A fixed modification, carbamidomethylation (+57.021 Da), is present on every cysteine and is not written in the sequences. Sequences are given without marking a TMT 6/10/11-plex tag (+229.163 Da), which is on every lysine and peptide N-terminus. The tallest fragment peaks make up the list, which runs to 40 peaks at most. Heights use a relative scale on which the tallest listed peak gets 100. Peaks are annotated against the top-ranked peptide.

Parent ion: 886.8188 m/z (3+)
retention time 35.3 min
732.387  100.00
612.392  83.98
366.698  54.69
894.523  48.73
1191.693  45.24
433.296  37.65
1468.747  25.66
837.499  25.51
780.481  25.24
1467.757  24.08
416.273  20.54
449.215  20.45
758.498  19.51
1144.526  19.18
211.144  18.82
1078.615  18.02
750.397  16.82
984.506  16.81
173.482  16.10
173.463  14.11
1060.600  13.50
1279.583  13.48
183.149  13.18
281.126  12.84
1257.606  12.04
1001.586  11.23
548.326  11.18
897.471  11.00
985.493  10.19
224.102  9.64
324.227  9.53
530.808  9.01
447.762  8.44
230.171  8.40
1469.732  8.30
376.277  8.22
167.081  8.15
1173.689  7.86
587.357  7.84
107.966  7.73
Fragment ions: 732.387 y4-H2O, 612.392 b4, 366.698 y4-H2O^2+, 894.523 b8, 1191.693 b11, 433.296 y2, 837.499 b7, 780.481 b6, 1467.757 y10, 416.273 b2, 1144.526 y7, 211.144 internal LP, 1078.615 b10, 750.397 y4, 984.506 y6, 1060.600 b10-H2O, 183.149 internal LP-CO, 1257.606 y8, 548.326 y3, 897.471 y5, 324.227 internal LPI, 230.171 cleaved tag, 376.277 y1, 1173.689 b11-H2O
Candidate sequences:
  SVPVPAGGPSLPILCSFW[Oxidation]DGK, probability 90%
Theoretical neutral mass: 2657.4293 Da | Mass error: +2.0 ppm | Share of listed intensity explained: 76% | Bond coverage: 15 of 20 | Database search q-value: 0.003 | Neutral mass: 2657.435 Da

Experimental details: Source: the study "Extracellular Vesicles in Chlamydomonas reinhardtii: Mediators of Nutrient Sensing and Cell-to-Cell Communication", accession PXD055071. Biological source: Chlamydomonas reinhardtii. Sample conditions: material: extracellular vesicles from culture medium. Digestion was done with trypsin. MS2 spectra: HCD, acquired on Orbitrap Fusion.